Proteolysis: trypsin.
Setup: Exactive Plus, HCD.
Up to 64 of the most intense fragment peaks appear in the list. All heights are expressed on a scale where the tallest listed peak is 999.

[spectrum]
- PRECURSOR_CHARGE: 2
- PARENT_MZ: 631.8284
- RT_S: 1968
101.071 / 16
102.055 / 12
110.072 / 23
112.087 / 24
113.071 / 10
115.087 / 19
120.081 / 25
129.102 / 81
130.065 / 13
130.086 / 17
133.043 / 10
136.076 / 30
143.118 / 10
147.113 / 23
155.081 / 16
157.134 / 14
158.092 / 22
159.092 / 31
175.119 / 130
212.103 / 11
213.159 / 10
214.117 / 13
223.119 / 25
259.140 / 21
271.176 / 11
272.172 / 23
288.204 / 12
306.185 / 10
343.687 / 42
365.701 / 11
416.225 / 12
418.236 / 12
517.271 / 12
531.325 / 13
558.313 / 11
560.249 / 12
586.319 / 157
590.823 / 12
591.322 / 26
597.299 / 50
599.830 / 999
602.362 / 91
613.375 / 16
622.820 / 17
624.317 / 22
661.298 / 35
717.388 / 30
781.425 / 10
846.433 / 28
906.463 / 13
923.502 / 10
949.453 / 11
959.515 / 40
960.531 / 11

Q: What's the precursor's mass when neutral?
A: The calculation (m/z − 1.00728) × 2 returns 1261.642 Da.

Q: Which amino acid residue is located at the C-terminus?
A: The residue is arginine (R).

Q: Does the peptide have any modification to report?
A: Yes, the peptide bears oxidation on M1.

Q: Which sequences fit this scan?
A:
1. M(ox)RIEDALAATR (0.99)

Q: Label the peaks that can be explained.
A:
imm(E) 102.055
imm(R-17) 112.087
y1-17 158.092
y1 175.119
y2-17 259.140
y5 531.325
y10(2+) 558.313
b5-64 597.299
prec-64(2+) 599.830
y6 602.362
prec-18(2+) 622.820
b5 661.298
y7 717.388
b7-64 781.425
y8 846.433
y9 959.515

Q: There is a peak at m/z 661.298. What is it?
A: The signal at m/z 661.298 is annotated b5: the first 5 residues (MRIED), charge 1+.